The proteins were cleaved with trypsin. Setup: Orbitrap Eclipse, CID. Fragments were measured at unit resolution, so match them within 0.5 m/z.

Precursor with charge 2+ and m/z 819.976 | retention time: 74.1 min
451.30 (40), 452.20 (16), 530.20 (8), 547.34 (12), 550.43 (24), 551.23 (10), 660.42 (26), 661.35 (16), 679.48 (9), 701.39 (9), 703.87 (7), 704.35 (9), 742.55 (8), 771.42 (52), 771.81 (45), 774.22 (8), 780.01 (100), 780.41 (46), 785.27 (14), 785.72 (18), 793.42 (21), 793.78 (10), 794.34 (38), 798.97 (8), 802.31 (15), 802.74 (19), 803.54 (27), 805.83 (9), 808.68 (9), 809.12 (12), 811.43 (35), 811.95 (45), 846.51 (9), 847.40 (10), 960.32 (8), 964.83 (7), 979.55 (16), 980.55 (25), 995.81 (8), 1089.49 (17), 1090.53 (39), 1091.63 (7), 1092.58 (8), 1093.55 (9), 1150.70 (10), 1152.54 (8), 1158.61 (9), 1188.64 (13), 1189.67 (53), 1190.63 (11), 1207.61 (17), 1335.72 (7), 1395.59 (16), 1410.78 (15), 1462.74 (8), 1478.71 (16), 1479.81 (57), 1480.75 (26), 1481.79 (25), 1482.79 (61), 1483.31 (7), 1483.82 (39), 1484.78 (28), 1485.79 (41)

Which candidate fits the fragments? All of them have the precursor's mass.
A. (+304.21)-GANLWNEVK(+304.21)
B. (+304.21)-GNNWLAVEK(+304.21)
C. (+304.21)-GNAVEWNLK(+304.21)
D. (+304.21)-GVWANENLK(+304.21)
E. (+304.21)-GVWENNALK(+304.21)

A

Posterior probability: 0.99
Fragment annotation: y(7)-NH3+ 1189.67 | precursor-NH3++ 811.95 | y(1)+ 451.30 | precursor-H2O++ 811.43 | b(4)+ 660.42 | y(2)+ 550.43 | y(4)+ 793.42 | b(7)+ 1089.49 | y(5)+ 979.55 | y(1)+ isotope 452.20 | b(8)+ 1188.64 | b(3)+ 547.34 | y(7)-NH3+ isotope 1190.63 | y(2)+ isotope 551.23 | b(5)+ 846.51 | y(3)+ 679.48 | y(6)+ 1092.58 | b(3)-NH3+ 530.20